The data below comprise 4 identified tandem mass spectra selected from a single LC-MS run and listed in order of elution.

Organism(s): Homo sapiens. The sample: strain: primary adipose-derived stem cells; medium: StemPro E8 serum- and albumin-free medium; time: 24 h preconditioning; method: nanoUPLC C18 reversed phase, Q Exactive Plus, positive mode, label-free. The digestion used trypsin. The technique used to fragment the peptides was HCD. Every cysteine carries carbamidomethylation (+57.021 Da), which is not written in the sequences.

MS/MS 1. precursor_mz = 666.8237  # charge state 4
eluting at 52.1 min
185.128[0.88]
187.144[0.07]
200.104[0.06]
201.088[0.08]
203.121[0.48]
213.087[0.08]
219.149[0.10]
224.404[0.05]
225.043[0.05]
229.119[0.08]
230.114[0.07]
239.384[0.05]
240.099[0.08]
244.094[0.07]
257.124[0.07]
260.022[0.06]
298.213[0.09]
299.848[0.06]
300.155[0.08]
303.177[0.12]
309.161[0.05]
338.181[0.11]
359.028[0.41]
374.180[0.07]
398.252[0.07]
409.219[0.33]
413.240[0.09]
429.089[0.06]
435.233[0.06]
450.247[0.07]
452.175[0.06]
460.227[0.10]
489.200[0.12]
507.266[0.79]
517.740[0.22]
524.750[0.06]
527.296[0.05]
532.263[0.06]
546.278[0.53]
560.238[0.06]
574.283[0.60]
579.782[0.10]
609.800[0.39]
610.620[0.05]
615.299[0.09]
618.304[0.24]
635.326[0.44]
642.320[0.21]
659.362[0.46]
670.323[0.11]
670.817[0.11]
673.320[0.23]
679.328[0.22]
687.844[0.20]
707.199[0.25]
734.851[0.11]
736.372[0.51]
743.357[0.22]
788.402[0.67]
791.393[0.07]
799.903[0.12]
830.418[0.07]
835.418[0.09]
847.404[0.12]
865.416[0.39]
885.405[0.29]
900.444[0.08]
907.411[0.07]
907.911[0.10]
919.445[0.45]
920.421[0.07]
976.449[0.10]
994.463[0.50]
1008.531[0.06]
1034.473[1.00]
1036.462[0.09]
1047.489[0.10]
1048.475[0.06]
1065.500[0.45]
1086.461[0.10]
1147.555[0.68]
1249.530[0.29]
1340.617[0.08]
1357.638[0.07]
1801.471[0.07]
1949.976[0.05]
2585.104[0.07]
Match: RLQEDKEQMAQQLAEETQGFQR isolated at M+1
ID confidence: 0.90
Intensity explained: 33%
From protein: Plectin (PLEC, Q15149)
Fragment ions: y4 = 507.266 | y6 = 736.372 | y8 = 994.463 | y9 = 1065.500 | y5 = 635.326 | y7 = 865.416 | y5-NH3 = 618.304 | b12²⁺ = 743.357 | b11²⁺ = 679.328 | b5 = 642.320 | y7-H2O = 847.404 | b13²⁺ = 799.903 | y2 = 303.177 | b11-NH3²⁺ = 670.817 | b12-NH3²⁺ = 734.851 | b11-H2O²⁺ = 670.323 | y9-H2O = 1047.489 | y8-H2O = 976.449 | b9²⁺ = 579.782 | b10²⁺ = 615.299 | b14²⁺ = 835.418 | b11-NH3 = 1340.617 | b11 = 1357.638 | y3 = 450.247 | b13-NH3²⁺ = 791.393 | b3 = 398.252 | y9-NH3 = 1048.475 | b4 = 527.296

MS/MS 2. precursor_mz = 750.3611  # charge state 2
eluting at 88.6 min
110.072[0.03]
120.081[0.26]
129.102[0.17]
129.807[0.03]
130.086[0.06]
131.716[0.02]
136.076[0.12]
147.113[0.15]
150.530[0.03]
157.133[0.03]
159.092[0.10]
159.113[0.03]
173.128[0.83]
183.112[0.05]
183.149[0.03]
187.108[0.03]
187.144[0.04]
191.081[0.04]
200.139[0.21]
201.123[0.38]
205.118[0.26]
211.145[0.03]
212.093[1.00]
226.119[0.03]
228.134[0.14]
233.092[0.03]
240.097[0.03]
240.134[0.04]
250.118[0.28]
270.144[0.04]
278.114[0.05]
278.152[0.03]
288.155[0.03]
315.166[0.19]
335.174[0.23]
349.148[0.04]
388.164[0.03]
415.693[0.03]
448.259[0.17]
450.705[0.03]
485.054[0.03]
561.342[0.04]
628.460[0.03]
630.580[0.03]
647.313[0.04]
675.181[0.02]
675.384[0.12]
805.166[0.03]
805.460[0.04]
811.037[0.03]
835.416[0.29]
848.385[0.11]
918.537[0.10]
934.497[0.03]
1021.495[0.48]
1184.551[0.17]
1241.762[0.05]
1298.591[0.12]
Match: SLNYWCNLLGMK isolated at M+1
ID confidence: 0.90
Intensity explained: 62%
From protein: Glyoxalase domain-containing protein 4 (GLOD4, Q9HC38)
Fragment ions: a2 = 173.128 | y8 = 1021.495 | b2 = 201.123 | y7 = 835.416 | internal NY-CO = 250.118 | y3 = 335.174 | internal LN-CO = 200.139 | b3 = 315.166 | y4 = 448.259 | y9 = 1184.551 | y1-H2O = 129.102 | y1 = 147.113 | internal LN = 228.134 | y6 = 675.384 | immonium Y = 136.076 | y10 = 1298.591 | immonium W = 159.092 | y1-NH3 = 130.086 | b2-H2O = 183.112 | internal NY = 278.114 | y5 = 561.342 | y2 = 278.152 | internal CNL = 388.164

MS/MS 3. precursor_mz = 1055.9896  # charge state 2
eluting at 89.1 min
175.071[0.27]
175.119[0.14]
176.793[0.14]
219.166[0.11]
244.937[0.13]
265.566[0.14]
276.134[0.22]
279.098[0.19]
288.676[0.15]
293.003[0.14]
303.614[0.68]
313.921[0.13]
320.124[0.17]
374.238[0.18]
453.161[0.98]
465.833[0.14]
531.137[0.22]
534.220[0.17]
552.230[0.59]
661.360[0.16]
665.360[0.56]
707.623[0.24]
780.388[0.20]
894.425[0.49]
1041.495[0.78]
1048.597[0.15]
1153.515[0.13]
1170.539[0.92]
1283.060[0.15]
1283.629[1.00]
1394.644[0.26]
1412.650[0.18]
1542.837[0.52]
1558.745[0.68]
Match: SSYDVFQLEFNDGAYNIK isolated at M+1
ID confidence: 0.90
Intensity explained: 69%
From protein: Fascin (FSCN1, Q16658)
Fragment ions: y11 = 1283.629 | b4 = 453.161 | y10 = 1170.539 | y9 = 1041.495 | y13 = 1558.745 | b5 = 552.230 | y6 = 665.360 | y8 = 894.425 | b2 = 175.071 | y12-NH3 = 1394.644 | internal FQ = 276.134 | y7 = 780.388 | internal YD = 279.098 | y3 = 374.238 | b5-H2O = 534.220 | b3-H2O = 320.124 | y10-NH3 = 1153.515

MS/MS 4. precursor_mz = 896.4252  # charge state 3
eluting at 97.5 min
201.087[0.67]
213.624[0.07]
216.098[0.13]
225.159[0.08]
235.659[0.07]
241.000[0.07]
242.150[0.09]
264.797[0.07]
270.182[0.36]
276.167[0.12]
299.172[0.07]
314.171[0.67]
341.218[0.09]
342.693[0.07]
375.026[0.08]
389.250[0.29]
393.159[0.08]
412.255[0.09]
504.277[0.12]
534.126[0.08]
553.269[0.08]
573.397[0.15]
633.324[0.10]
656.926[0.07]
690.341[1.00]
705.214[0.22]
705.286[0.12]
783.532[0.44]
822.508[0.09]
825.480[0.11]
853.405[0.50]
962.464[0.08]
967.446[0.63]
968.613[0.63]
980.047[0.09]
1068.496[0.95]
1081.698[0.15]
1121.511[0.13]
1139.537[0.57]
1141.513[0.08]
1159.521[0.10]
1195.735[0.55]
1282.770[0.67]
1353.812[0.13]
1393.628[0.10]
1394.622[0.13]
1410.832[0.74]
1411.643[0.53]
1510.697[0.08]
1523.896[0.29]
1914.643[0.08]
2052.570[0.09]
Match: AEILGNWNMFVGSQATNYGEDLTR isolated at M+1
ID confidence: 0.90
Intensity explained: 52%
From protein: Reticulocalbin-3 (RCN3, Q96D15)
Fragment ions: y6 = 690.341 | y9 = 1068.496 | b3 = 314.171 | b2 = 201.087 | y8 = 967.446 | y10 = 1139.537 | y13 = 1411.643 | y7 = 853.405 | y3 = 389.250 | internal SQ = 216.098 | y10-H2O = 1121.511 | y13-NH3 = 1394.622 | y4 = 504.277 | y2 = 276.167 | y13-H2O = 1393.628 | b10-NH3 = 1159.521 | y5 = 633.324 | internal NMF = 393.159